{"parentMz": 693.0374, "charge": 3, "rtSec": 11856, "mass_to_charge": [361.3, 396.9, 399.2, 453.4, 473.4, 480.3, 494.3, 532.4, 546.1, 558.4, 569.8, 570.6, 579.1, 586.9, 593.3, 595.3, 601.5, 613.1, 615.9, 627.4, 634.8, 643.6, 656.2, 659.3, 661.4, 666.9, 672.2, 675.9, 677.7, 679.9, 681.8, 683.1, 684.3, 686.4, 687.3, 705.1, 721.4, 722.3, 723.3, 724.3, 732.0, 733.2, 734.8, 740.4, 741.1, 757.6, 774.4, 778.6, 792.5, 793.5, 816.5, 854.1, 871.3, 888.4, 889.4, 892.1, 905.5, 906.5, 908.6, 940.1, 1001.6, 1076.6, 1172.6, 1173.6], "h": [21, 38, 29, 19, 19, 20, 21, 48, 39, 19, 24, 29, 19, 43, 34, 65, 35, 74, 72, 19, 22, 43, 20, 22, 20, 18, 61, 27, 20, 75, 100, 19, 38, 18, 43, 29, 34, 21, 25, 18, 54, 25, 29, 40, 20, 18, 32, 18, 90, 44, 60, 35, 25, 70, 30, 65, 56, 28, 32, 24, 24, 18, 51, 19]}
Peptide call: (+229.16)-SYIQAIGNLNDLFHSR
Posterior probability: 0.99
Modifications: a TMT 6/10/11-plex tag on the N-terminus; Molecular formula: C90[13C]4H146N25[15N]O27; Matched intensity: 40%; Cleavages seen: 13 of 15; Protein's organism: Rattus norvegicus; Residues whose order the peaks leave open: S1-Y2, S15-R16
Peaks accounted for: {"792.5": "b5", "888.4": "y7", "595.3": "b9²⁺", "905.5": "b6", "1172.6": "y10", "793.5": "b5 13C", "687.3": "precursor-H2O³⁺", "643.6": "y11²⁺ or b10-H2O²⁺", "586.9": "y10²⁺", "546.1": "y4", "593.3": "b3", "721.4": "b4", "774.4": "y6", "908.6": "b14²⁺", "889.4": "y7 13C", "399.2": "y3", "906.5": "b6 13C", "1001.6": "y8", "659.3": "y5", "480.3": "b2", "1173.6": "y10 13C", "558.4": "y9²⁺", "1076.6": "b8", "757.6": "b12-H2O²⁺"}

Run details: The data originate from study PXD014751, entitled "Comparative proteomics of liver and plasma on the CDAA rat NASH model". Sample origin: Rattus norvegicus. The sample: strain: Han Wistar (RjHan:WI); time: 12 weeks on diet; diet: CDAA and CSAA animals mixed in one TMT plex. Enzyme used for proteolysis: trypsin. The peptide ions were fragmented by CID; the mass spectrometer was Orbitrap Fusion Lumos. Fragment m/z values are accurate only to about 0.5.